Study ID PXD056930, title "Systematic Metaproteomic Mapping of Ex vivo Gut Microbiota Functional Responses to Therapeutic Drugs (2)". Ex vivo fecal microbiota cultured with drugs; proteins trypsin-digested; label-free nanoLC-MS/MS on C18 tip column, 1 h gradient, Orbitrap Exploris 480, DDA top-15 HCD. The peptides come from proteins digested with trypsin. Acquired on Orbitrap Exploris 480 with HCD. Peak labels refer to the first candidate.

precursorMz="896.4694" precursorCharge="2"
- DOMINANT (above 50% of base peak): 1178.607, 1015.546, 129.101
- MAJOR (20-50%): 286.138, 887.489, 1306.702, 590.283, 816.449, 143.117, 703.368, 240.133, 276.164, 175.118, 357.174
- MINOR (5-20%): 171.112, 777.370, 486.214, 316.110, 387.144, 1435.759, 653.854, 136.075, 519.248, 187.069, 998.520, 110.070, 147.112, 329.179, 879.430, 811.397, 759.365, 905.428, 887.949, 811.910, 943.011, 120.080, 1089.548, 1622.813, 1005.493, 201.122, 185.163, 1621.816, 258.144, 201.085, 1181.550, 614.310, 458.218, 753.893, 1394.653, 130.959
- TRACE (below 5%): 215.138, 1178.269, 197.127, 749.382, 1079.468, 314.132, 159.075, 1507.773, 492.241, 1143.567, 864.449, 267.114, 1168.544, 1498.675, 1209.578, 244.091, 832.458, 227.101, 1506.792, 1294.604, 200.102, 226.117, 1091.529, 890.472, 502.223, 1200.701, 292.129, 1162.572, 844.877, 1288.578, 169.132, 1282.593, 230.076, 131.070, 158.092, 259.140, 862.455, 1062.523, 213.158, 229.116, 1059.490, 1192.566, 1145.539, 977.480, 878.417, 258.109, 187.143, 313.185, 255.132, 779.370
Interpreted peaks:
y1+ +R 175.118
y2+ +T 276.164
y4+ +NE 519.248
y5+ +A 590.283
y6+ +L 703.368
y7+ +L 816.449
y8+ +A 887.489
y9+ +Q 1015.546
y10+ +Y 1178.607
y11+ +K 1306.702
y11++ 653.854
y13+ +AE 1506.792
y13++ 753.893
y14+ +D 1621.816
b2+ +AV 171.112
b3+ +D 286.138
b4+ +A 357.174
b5+ +E 486.214
b6+ +K 614.310
b7+ +Y 777.370
b8+ +Q 905.428
b10+ +AL 1089.548
y1-NH3+ 158.092
y2-NH3+ 259.140
y4-NH3+ 502.223
y9-NH3+ 998.520
b7-H2O+ 759.365
a2+ 143.117
a3+ 258.144
a4+ 329.179
a5+ 458.218
a7+ 749.382
parent-NH3++ 887.949
int. DA-CO 159.075
int. DA 187.069
int. QA 200.102
int. AE 201.085
int. NE 244.091
int. YQ 292.129
int. QAL 313.185
int. DAE 316.110
int. AEKY 492.241
immonium Y 136.075
y14+ isotope 1622.813
Hits:
- AVDAEKYQALLANETR (0.99)
Chemical formula: C77H126N22O27; Calculated monoisotopic mass: 1790.9163 Da; Precursor error: +4.4 ppm; Backbone bonds with an ion: 13 of 15; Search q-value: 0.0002; Neutral mass: 1790.924 Da; Residues the ladder does not order: A1-V2, N13-E14